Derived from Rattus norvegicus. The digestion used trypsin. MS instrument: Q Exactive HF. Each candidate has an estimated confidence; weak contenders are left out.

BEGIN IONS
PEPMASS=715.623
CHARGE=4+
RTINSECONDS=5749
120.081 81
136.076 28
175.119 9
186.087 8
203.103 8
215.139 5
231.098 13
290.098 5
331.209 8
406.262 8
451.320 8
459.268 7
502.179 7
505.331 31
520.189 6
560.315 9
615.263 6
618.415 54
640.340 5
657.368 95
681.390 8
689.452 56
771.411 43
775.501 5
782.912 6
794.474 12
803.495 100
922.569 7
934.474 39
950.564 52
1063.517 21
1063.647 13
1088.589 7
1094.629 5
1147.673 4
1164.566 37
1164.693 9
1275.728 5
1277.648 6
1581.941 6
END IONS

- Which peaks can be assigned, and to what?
  y1 175.119, y3 331.209, y4 459.268, y5 560.315, y6 657.368, y7 771.411, y8 934.474, y9 1063.517, y10 1164.566, y11 1277.648, b1 406.262, b2 505.331, b3 618.415, b4 689.452, b5 803.495, b6 950.564, b7 1063.647, b8 1164.693, y6-NH3 640.340, b8-NH3 1147.673, b9-H2O 1275.728, a5 775.501, a6 922.569, AN internal 186.087, TE-CO internal 203.103, LT internal 215.139, TE internal 231.098, SSD internal 290.098, Imm-F 120.081, Imm-Y 136.076

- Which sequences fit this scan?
  [TMTpro]-TVLANFLTESSDITEYNPTQGVR 0.99

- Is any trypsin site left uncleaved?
  None.

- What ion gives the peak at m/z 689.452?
  Peak at m/z 689.452, assigned b4: the first 4 residues (TVLA), charge 1+.